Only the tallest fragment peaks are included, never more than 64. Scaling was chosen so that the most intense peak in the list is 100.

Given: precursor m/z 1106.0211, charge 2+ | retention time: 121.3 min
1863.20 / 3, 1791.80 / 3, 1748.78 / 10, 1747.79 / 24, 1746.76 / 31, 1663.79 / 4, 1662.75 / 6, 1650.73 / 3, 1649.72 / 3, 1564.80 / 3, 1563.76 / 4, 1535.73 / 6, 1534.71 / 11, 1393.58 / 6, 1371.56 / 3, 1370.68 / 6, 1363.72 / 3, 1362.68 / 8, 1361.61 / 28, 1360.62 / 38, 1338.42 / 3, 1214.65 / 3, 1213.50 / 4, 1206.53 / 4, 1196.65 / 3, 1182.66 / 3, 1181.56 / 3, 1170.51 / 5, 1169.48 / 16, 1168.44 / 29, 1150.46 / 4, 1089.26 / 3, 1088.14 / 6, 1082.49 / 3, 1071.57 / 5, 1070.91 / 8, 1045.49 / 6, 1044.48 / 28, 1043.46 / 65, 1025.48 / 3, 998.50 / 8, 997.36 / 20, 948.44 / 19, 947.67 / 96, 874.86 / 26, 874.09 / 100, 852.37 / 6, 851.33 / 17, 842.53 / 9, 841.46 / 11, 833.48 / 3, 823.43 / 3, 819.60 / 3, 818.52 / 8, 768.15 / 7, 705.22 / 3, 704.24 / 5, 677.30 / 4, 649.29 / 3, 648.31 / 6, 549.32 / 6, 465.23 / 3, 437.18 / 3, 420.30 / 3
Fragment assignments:
m/z 420.30: y4
m/z 549.32: y5 +E
m/z 648.31: y6 +V
m/z 818.52: y8 +GL
m/z 1043.46: y10 +PQ
m/z 1206.53: y11 +Y
m/z 1360.62: y13 +PG
m/z 1534.71: y14 +C[Propionamide]
m/z 1649.72: y15 +D
m/z 1746.76: y16 +P
m/z 874.09: y16^2
m/z 947.67: y17^2 +F
m/z 997.36: y18^2 +V
m/z 465.23: b4
m/z 677.30: b6 +PD
m/z 851.33: b7 +C[Propionamide]
m/z 948.44: b8 +P
m/z 1168.44: b10 +GY
m/z 1393.58: b12 +PQ
m/z 1563.76: b14 +GL
m/z 1662.75: b15 +V
m/z 1791.80: b16 +E
m/z 1025.48: y10-H2O
m/z 833.48: b7-H2O
m/z 1150.46: b10-H2O
m/z 437.18: a4
m/z 823.43: a7
m/z 819.60: y8 iso1
m/z 852.37: b7 iso1
m/z 1044.48: y10 iso1
m/z 1169.48: b10 iso1
m/z 1361.61: y13 iso1
m/z 1564.80: b14 iso1
m/z 1650.73: y15 iso1
m/z 1663.79: b15 iso1
m/z 1747.79: y16 iso1
Best candidate: FAVFPDC[Propionamide]PGYPQGLVEASDK
Confidence in the match: 90%
Matched intensity: 79% | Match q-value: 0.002 | Order taken from the database: F1-A2, P11-Q12, G13-L14, A17-K20

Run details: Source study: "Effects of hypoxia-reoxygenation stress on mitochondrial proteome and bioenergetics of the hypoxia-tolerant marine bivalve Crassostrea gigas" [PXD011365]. Sampled organism(s): Magallana gigas. Conditions of this sample: material: gill mitochondria; extract: phosphoprotein-enriched mitochondrial proteins. Proteins were cut into peptides with trypsin. The peptide ions were fragmented by CID. MS2 resolution: low (0.5 m/z tolerance).